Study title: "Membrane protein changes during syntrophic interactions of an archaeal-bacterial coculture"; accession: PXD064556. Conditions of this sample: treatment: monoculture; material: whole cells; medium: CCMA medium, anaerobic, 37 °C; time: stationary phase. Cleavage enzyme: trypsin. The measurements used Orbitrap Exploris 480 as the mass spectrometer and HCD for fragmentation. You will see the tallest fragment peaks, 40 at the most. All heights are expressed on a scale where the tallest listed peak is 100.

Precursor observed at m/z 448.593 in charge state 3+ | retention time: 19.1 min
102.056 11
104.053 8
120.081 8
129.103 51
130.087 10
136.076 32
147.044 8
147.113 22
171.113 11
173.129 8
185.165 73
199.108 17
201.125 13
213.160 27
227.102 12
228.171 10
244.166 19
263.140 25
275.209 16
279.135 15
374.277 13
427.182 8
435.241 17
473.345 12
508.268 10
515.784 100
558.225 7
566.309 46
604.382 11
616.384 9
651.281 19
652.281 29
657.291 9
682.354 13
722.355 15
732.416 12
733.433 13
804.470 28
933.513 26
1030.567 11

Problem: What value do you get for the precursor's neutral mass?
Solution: With 1.00728 as the proton mass, (m/z − 1.00728) × 3 = 1342.757 Da.

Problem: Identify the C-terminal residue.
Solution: Lysine, written K.

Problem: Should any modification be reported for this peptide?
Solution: No.

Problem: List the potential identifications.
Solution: LVTPEAEMVVKK
Assignment confidence: very strong

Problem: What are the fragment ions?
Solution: E immonium (102.056); M immonium (104.053); y1-H2O (129.103); y1-NH3 (130.087); y1 (147.113); int TP-CO (171.113); int VT-CO (173.129); a2 (185.165); int TP (199.108); int VT (201.125); b2 (213.160); int PE (227.102); int VK (228.171); y2 (275.209); y3 (374.277); int PEAE (427.182); y4 (473.345); y9^2 (515.784); int PEAEM (558.225); y10^2 (566.309); y5 (604.382); int PEAEMV (657.291); y6 (733.433); y7 (804.470); y8 (933.513); y9 (1030.567)

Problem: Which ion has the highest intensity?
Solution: m/z 515.784, ion y9^2, the last 9 residues (PEAEMVVKK), charge 2+.